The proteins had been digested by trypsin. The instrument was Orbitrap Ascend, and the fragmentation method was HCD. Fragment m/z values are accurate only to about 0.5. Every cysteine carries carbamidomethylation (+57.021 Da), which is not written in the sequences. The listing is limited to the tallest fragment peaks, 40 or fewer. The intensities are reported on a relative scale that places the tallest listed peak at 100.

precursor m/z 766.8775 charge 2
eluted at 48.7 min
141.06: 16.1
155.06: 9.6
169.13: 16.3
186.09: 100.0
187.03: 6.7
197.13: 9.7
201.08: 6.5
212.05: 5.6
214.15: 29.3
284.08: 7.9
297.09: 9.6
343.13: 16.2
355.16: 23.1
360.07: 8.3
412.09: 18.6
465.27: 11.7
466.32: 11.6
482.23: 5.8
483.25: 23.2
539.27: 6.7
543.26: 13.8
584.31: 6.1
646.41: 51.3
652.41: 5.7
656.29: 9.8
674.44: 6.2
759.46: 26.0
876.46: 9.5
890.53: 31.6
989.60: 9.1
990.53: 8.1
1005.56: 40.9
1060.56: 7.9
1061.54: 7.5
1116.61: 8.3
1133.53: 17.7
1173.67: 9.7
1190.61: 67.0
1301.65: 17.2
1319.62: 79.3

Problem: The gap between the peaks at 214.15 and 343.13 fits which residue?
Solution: The gap equals 128.98 and corresponds to glutamate (E), which has a residue mass of 129.04.

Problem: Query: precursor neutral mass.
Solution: It comes to 1531.740 Da, via (m/z − 1.00728) × 2.

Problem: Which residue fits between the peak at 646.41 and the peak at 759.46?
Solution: Between the peaks lies a gap of 113.05, matching leucine or isoleucine (L/I), for which the residue mass is 113.08.

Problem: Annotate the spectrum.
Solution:
a2	186.09
y11	1319.62
y10	1190.61
y5	646.41
y8	1005.56
y7	890.53
b2	214.15
y6	759.46
y4	483.25
y3	355.16
y9	1133.53
y11-H2O	1301.65
b3	343.13
y4-H2O	465.27
b2-NH3	197.13
y1	155.06
y9-NH3	1116.61

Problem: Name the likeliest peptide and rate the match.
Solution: NVEGQDMLYQSLK(+8) [99%]

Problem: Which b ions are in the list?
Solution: b2 and b3.

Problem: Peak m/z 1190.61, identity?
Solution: Ion y10 is the peak at m/z 1190.61: the last 10 residues (GQDMLYQSLK), charge 1+.

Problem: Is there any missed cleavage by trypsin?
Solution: None were missed.